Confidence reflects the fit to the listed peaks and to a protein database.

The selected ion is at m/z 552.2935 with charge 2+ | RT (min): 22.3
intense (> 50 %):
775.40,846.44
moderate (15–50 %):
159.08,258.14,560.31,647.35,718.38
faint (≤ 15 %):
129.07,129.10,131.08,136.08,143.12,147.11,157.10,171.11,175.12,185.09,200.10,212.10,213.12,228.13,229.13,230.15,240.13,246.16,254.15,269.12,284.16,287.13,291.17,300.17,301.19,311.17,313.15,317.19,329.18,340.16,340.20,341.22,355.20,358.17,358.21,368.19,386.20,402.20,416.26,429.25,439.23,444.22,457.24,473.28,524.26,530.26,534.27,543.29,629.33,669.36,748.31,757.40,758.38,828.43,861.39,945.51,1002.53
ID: TGVAGASSGVAAR
Estimated confidence: very strong, 99%
Elemental formula: C44H78N16O17
Theoretical neutral mass: 1102.5731 Da
Matched intensity: 90%
Protein's organism: Homo sapiens
Order not shown by the fragments: none
Peak annotations:
internal AG 129.07
internal GV-CO 129.10
a2 131.08
internal VA-CO 143.12
internal GV 157.10
b2 159.08
internal VA 171.11
y1 175.12
internal AGA 200.10
internal GVA 228.13
y2-NH3 229.13
a3 230.15
b3-H2O 240.13
y2 246.16
b3 258.14
internal AGAS 287.13
y3-NH3 300.17
a4 301.19
b4-H2O 311.17
y3 317.19
b4 329.18
a5 358.21
b5-H2O 368.19
b5 386.20
y4 416.26
a6 429.25
b6-H2O 439.23
b6 457.24
y5 473.28
precursor-H2O^2 543.29
y6 560.31
y7-H2O 629.33
y7 647.35
y8 718.38
y9-H2O 757.40
y9-NH3 758.38
y9 775.40
y10-H2O 828.43
y10 846.44
y11 945.51
y12 1002.53

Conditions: Organism(s): Homo sapiens. Conditions of this sample: clinical group: histologically normal; time: adult; material: retina; extract: basic reversed-phase peptide fractionation; method: basic reversed-phase fractionation, LTQ Orbitrap Elite; fraction: 16. Peptides were generated by digestion with trypsin. Dissociation method: HCD.